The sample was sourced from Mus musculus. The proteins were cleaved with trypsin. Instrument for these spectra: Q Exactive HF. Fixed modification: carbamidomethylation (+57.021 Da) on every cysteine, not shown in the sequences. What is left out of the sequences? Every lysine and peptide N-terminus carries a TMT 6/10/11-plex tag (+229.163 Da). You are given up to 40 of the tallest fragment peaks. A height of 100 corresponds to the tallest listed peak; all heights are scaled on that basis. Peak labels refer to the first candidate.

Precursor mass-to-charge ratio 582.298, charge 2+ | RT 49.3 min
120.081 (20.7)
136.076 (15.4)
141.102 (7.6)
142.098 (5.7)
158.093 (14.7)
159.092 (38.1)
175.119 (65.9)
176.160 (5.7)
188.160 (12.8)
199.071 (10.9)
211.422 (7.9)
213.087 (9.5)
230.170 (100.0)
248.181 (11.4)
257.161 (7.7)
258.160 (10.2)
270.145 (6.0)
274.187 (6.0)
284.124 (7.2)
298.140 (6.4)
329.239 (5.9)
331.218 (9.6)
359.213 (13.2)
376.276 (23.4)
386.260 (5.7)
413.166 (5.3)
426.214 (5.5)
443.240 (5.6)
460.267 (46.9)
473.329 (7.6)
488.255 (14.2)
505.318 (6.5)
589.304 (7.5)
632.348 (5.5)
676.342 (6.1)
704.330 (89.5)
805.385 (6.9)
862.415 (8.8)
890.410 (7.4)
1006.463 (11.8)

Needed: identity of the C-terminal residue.
R, that is, arginine.

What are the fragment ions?
175.12 (y1 +R), 589.30 (y4 +EER), 331.22 (b1 +T), 704.33 (b4 +EDE), 158.09 (y1-NH3), 443.24 (y3-NH3), 230.17 (tag ion)

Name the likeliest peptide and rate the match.
TEDEERR
How sure: very strong

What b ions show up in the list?
b1 and b4.

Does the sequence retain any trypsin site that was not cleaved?
Total missed: 1 (after R6).

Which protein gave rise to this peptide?
Zinc finger protein interacting with ribonucleoprotein K (Zik1, Q80YP6), residues 59 to 65.

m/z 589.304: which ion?
m/z: 589.304 | Ion: y4 | Description: the last 4 residues (EERR), charge 1+